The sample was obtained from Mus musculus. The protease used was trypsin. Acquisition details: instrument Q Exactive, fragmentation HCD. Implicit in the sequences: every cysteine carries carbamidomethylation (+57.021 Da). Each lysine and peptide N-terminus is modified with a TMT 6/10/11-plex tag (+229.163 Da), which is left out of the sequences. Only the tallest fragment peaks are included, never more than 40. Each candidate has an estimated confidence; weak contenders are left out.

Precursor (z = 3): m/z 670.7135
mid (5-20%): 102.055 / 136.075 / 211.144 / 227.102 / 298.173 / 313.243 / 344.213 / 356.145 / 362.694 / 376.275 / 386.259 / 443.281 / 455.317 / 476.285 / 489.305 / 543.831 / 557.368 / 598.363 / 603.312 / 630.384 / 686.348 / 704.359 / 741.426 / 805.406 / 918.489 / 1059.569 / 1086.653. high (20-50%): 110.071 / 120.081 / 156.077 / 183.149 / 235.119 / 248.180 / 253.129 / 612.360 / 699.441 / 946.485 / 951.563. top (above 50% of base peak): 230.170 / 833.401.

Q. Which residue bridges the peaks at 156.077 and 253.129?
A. The observed gap, 97.052, agrees with the residue mass of proline (P), 97.053.

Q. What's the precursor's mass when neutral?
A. The neutral mass is 2009.119 Da, from (m/z − 1.00728) × 3.

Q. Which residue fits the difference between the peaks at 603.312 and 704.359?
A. Difference 101.047, in line with threonine (T) (residue mass 101.048).

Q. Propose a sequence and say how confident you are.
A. NVCTELLPIMKPH 0.99

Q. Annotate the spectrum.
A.
imm E	102.055
imm H	110.071
y1	156.077
internal LP-28	183.149
internal LP	211.144
cleaved tag	230.170
y2-18	235.119
y2	253.129
b1	344.213
b2	443.281
internal KP	455.317
y6(2+)	476.285
internal MK	489.305
b3	603.312
b4-18	686.348
internal PIMK	699.441
b4	704.359
y4	741.426
a5	805.406
b5	833.401
a6	918.489
b6	946.485
y6	951.563
b7	1059.569

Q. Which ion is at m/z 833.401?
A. The peak at m/z 833.401 comes from b5, that is, the first 5 residues (NVCTE), charge 1+.

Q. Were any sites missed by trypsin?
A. None were missed.

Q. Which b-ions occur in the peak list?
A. b1, b2, b3, b4, b5, b6 and b7.